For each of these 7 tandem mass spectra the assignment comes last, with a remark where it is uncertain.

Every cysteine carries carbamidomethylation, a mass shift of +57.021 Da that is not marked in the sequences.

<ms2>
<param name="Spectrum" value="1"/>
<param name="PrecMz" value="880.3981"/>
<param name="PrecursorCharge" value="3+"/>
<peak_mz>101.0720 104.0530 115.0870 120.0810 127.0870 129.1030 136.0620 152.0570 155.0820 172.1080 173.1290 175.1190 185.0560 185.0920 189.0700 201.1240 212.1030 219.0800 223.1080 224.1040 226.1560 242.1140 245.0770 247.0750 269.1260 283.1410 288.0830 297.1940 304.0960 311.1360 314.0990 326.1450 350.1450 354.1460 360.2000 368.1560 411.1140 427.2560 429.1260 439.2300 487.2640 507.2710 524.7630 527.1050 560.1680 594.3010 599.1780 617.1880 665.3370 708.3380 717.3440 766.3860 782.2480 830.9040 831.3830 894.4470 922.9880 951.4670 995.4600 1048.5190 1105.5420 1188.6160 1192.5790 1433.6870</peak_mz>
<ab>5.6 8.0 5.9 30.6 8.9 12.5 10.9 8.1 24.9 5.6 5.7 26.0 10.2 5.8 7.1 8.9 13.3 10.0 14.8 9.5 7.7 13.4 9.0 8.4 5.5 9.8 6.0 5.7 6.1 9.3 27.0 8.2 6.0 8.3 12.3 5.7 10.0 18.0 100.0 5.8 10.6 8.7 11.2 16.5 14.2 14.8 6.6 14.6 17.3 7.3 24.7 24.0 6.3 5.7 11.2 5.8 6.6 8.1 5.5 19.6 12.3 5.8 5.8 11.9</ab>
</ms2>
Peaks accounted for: 101.0720 = immonium Q, 120.0810 = immonium F, 172.1080 = a2, 175.1190 = y1, 212.1030 = internal-GGP, 224.1040 = internal-PGS-H2O, 242.1140 = internal-PGS, 269.1260 = internal-GGPG, 283.1410 = internal-PGQ, 326.1450 = b4-H2O, 360.2000 = y3, 507.2710 = y4, 524.7630 = y10^2, 594.3010 = y5, 665.3370 = y6, 708.3380 = y15-H2O^2, 717.3440 = y15^2, 766.3860 = y7, 830.9040 = y18^2, 894.4470 = y8, 951.4670 = y9, 995.4600 = b13-H3PO4, 1048.5190 = y10, 1105.5420 = y11, 1192.5790 = y12, 1433.6870 = y15
Best candidate: AQGSGSS[Phospho]LGGPGGLPGSSGPGQTASFGQR (very weak, 35%); or AQGS[Phospho]GSSLGGPGGLPGSSGPGQTASFGQR (very weak, 30%); or AQGSGS[Phospho]SLGGPGGLPGSSGPGQTASFGQR (very weak, 30%)
Positional isomers that this scan does not fully resolve.

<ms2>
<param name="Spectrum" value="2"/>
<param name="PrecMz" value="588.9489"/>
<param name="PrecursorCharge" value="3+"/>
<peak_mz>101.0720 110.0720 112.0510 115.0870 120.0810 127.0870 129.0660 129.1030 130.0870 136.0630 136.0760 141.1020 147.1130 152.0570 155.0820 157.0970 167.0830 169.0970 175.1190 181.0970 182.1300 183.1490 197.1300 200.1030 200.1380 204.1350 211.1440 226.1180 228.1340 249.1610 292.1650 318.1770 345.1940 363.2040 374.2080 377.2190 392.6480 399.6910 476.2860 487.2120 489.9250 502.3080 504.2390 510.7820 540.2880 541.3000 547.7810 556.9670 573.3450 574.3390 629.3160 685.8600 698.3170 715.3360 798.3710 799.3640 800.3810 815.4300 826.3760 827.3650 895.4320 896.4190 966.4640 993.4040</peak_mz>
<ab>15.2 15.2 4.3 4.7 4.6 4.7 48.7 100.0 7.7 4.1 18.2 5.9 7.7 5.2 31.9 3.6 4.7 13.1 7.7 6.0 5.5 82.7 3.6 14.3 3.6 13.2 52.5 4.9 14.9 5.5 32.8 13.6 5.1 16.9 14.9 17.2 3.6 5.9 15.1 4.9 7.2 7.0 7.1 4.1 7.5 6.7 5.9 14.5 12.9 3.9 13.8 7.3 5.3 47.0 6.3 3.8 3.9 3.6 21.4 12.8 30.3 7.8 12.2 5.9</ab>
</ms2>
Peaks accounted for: 101.0720 = a2, 129.0660 = b2, 129.1030 = y1-H2O, 130.0870 = y1-NH3, 136.0760 = immonium Y, 147.1130 = y1, 200.1030 = b3, 204.1350 = y2, 226.1180 = internal-GAP, 318.1770 = y3, 363.2040 = internal-YKA, 374.2080 = internal-PLY, 399.6910 = y8-H3PO4^2, 476.2860 = internal-LYKA, 487.2120 = y5-NH3, 504.2390 = y5, 547.7810 = y11-H3PO4^2, 629.3160 = y12-H3PO4^2, 685.8600 = y13-H3PO4^2, 698.3170 = y7-NH3, 715.3360 = y7, 798.3710 = y8-H3PO4, 895.4320 = y9-H3PO4, 966.4640 = y10-H3PO4, 993.4040 = y9
Best candidate: AGAPLYKAPT[Phospho]PNGENGK (very strong, 99%)

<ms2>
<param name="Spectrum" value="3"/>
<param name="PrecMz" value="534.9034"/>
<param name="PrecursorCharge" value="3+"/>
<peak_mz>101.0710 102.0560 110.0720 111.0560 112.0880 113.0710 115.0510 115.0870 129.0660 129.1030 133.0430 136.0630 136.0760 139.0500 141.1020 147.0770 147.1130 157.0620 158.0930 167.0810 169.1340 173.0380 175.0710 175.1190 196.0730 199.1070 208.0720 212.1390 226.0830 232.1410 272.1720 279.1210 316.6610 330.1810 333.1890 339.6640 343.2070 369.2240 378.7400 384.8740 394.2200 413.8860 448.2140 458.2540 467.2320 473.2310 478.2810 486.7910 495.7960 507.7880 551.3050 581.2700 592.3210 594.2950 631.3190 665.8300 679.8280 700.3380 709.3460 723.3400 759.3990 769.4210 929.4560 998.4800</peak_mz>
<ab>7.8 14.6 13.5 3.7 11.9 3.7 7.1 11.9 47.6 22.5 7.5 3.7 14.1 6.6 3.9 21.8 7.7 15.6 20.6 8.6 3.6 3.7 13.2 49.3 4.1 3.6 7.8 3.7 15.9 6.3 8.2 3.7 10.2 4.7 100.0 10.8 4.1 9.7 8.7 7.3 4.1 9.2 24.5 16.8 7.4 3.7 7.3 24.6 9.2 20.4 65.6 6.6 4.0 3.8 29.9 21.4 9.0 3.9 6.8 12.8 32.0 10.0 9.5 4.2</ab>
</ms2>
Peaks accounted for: 112.0880 = immonium R-NH3, 133.0430 = immonium C(cam), 147.0770 = a2, 157.0620 = b2-H2O, 158.0930 = y1-NH3, 175.0710 = b2, 175.1190 = y1, 199.1070 = internal-PT, 232.1410 = y2, 333.1890 = y3, 343.2070 = internal-SVR, 448.2140 = y4, 458.2540 = y8^2, 507.7880 = y9^2, 551.3050 = y10^2, 631.3190 = y11^2, 665.8300 = y12-H3PO4^2, 709.3460 = y13-H3PO4^2, 759.3990 = y7
Best candidate: SSS[Phospho]CSVRPTLDTGR (very strong, 98%)

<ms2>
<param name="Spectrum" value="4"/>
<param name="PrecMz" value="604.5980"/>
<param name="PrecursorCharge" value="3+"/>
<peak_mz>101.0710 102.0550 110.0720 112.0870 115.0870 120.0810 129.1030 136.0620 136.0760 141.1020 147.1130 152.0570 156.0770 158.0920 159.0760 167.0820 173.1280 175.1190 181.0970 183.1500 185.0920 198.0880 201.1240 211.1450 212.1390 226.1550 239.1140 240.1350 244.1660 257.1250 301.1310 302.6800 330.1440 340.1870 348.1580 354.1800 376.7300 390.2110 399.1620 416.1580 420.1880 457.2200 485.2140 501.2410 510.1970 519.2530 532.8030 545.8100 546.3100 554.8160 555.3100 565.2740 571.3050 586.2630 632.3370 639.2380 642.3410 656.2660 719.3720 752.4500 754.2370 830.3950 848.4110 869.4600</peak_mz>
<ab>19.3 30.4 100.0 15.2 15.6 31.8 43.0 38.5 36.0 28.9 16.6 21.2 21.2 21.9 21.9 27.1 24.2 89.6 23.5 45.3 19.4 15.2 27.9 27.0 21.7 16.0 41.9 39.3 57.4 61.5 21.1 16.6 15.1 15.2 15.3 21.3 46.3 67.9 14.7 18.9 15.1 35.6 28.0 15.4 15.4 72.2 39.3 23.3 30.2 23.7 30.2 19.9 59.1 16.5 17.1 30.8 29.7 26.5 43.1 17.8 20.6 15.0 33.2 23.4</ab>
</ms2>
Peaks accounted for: 101.0710 = a1, 102.0550 = immonium E, 112.0870 = immonium R-NH3, 158.0920 = a2, 175.1190 = y1, 340.1870 = internal-EPL, 390.2110 = y4, 399.1620 = b5-H3PO4, 501.2410 = y5-H2O, 519.2530 = y5, 632.3370 = y6, 656.2660 = b7-H3PO4, 719.3720 = y7, 754.2370 = b7, 830.3950 = y8-H2O, 848.4110 = y8
Best candidate: QGS[Phospho]GSQEPLESIEGTGR (weak, 55%); or QGSGS[Phospho]QEPLESIEGTGR (weak, 45%)
Positional isomers that this scan does not fully resolve.

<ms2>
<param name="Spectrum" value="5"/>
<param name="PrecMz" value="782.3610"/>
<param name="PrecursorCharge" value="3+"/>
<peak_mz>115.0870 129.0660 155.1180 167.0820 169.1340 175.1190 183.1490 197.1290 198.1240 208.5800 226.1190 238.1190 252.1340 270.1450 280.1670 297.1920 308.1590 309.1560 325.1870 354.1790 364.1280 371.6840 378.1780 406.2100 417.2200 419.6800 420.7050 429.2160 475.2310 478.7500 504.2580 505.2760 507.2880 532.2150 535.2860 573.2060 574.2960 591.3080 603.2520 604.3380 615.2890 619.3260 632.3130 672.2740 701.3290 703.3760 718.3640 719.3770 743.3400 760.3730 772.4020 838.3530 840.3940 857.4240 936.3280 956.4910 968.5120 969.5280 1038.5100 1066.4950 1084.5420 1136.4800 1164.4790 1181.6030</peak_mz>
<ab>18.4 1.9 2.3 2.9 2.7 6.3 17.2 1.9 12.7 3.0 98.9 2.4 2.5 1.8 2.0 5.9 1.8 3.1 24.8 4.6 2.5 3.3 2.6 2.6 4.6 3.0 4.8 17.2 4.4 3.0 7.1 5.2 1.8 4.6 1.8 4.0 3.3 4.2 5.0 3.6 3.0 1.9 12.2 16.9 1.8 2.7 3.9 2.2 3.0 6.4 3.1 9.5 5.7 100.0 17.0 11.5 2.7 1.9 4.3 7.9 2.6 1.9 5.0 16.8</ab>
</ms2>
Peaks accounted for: 169.1340 = a2, 175.1190 = y1, 197.1290 = b2, 198.1240 = internal-PQ-CO, 226.1190 = internal-PQ, 325.1870 = internal-PQV, 354.1790 = internal-PQQ, 364.1280 = b3, 371.6840 = y7-H2O^2, 417.2200 = y4, 420.7050 = y8-NH3^2, 429.2160 = y8^2, 478.7500 = y9^2, 504.2580 = y5, 505.2760 = b6-H3PO4, 532.2150 = b5, 591.3080 = y11^2, 603.2520 = b6, 615.2890 = y6-NH3, 632.3130 = y6, 672.2740 = b7-H3PO4, 743.3400 = y7-NH3, 760.3730 = y7, 840.3940 = y8-NH3, 857.4240 = y8, 936.3280 = b9-H2O, 956.4910 = y9, 1066.4950 = b11-H3PO4, 1084.5420 = y10, 1136.4800 = a11, 1164.4790 = b11, 1181.6030 = y11
Best candidate: VPS[Phospho]PAAS[Phospho]PSPIPQVPQQSGGQR (strong, 85%); or VPS[Phospho]PAASPS[Phospho]PIPQVPQQSGGQR (very weak, 15%)
Positional isomers that this scan does not fully resolve.

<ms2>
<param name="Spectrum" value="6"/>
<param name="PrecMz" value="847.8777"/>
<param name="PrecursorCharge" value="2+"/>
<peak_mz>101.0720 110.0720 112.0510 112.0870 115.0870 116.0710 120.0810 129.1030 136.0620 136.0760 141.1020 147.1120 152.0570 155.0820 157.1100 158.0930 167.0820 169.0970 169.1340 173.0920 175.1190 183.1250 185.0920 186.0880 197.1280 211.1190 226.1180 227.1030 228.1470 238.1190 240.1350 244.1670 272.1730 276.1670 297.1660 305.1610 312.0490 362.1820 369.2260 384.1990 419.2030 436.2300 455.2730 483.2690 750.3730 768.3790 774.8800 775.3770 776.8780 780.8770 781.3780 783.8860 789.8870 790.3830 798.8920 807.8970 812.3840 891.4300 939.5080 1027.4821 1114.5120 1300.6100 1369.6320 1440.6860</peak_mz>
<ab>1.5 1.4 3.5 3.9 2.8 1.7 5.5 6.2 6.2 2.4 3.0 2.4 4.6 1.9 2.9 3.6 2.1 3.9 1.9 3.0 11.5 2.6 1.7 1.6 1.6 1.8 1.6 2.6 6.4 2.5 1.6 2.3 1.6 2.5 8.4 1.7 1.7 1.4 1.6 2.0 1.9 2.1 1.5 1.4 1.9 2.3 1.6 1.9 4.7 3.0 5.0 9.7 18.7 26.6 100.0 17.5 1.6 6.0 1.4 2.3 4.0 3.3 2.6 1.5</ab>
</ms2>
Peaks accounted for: 101.0720 = immonium Q, 112.0870 = immonium R-NH3, 120.0810 = immonium F, 157.1100 = y1-H2O, 158.0930 = y1-NH3, 175.1190 = y1, 211.1190 = b2-NH3, 228.1470 = b2, 297.1660 = b3-H3PO4, 305.1610 = y2-NH3, 362.1820 = y3-NH3, 384.1990 = b4-H3PO4, 419.2030 = y4-NH3, 436.2300 = y4, 483.2690 = b5-H3PO4, 798.8920 = prec-H3PO4^2, 812.3840 = y8, 1027.4821 = y10, 1114.5120 = y11, 1300.6100 = y13, 1369.6320 = y14-H3PO4, 1440.6860 = y15-H3PO4
Best candidate: RAS[Phospho]SVSSQSSTTGGFR (very strong, 99%)

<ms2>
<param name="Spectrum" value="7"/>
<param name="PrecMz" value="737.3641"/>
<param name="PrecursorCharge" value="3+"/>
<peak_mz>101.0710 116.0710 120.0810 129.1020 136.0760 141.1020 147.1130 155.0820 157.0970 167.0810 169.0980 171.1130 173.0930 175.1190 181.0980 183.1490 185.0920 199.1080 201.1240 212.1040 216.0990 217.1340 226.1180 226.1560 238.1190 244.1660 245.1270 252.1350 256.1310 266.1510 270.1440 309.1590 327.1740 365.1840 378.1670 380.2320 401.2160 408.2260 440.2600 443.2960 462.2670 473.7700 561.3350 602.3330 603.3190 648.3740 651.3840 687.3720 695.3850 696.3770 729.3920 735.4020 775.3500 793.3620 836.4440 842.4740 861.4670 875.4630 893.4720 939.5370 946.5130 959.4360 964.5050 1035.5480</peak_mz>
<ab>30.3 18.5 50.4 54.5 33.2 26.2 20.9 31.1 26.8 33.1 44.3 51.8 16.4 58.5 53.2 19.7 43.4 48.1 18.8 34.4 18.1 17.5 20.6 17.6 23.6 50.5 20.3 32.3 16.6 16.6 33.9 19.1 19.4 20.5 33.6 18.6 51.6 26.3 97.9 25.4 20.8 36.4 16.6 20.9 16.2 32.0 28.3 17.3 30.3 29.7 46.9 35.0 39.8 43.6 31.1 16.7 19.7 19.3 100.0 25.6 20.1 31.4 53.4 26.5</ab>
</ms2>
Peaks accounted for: 175.1190 = y1, 238.1190 = internal-PSA-H2O, 245.1270 = y2-NH3, 252.1350 = internal-PTA-H2O, 256.1310 = internal-PSA, 270.1440 = internal-PTA, 327.1740 = b3-H3PO4, 440.2600 = b4-H3PO4, 462.2670 = y4, 561.3350 = y5, 648.3740 = y6, 695.3850 = b7-H3PO4, 735.4020 = y7, 775.3500 = b7-H2O, 793.3620 = b7, 836.4440 = y8, 875.4630 = y9-H2O, 893.4720 = y9, 959.4360 = b9-H2O, 964.5050 = y10, 1035.5480 = y11
Best candidate: RTS[Phospho]LPSAPSPTAAGTSSVSLSR (moderate, 70%); or RT[Phospho]SLPSAPSPTAAGTSSVSLSR (very weak, 30%)
Positional isomers that this scan does not fully resolve.

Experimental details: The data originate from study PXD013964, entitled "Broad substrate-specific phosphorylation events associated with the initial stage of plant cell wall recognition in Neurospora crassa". The origin of the sample is Neurospora crassa. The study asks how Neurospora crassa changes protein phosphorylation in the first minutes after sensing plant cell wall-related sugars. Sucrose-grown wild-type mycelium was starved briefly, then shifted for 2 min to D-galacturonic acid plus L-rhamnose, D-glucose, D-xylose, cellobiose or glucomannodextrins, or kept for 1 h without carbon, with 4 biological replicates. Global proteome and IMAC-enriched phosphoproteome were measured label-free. Proteins were cut into peptides with trypsin. These spectra were measured on Q Exactive.